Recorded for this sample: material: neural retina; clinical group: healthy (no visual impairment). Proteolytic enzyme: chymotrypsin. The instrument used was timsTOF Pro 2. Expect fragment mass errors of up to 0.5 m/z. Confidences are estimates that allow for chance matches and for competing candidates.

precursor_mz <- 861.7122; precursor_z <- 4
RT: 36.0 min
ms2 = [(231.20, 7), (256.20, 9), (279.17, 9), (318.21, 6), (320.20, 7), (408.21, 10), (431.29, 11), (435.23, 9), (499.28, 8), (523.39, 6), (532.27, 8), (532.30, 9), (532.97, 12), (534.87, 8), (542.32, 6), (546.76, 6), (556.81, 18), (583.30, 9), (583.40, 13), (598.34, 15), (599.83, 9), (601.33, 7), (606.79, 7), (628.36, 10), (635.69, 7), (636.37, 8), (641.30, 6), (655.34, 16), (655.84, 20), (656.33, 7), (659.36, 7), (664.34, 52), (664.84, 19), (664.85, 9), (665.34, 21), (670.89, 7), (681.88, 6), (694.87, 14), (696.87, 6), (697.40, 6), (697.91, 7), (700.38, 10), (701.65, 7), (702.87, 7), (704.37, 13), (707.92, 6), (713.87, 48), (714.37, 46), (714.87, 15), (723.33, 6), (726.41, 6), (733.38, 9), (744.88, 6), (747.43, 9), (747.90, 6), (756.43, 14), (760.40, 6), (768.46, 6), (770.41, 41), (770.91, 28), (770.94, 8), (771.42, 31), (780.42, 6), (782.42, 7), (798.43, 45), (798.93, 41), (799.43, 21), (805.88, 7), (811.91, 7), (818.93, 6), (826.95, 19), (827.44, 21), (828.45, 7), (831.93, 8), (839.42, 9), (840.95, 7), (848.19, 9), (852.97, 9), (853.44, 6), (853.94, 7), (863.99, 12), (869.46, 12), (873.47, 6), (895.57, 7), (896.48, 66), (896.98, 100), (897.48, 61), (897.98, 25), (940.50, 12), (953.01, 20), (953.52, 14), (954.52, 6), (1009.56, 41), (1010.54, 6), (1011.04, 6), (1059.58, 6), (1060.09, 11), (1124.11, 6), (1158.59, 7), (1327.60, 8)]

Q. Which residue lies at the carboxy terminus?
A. Leucine or isoleucine, i.e. L/I.

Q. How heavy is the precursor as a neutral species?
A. Computed: 3442.820 Da. Method: (m/z − 1.00728) × 4.

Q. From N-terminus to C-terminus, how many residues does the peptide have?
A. Number of residues: 33.

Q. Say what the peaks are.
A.
320.20 b2+
431.29 y4+
435.23 b7++
499.28 b9++
532.97 y16+++
598.34 y18+++
599.83 b11++
641.30 b5+
664.34 b12++
713.87 b13++
726.41 y7+
756.43 b6+
770.41 b14++
798.43 y16++
826.95 b15++
848.19 y17++
869.46 b7+
896.48 y18++
940.50 b8+
953.01 y19++
1327.60 b12+

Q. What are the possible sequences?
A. YRHIADLAGNSEVILPVPAFNVINGGSHAGNKL (0.99)

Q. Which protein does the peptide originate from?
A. Alpha-enolase (ENO1, P06733), residues 131 to 163.

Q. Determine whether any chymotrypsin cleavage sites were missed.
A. 3: after Y1, L7 and F20.

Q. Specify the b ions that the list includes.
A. b2, b5, b6, b7, b8, b9, b11, b12, b13, b14 and b15.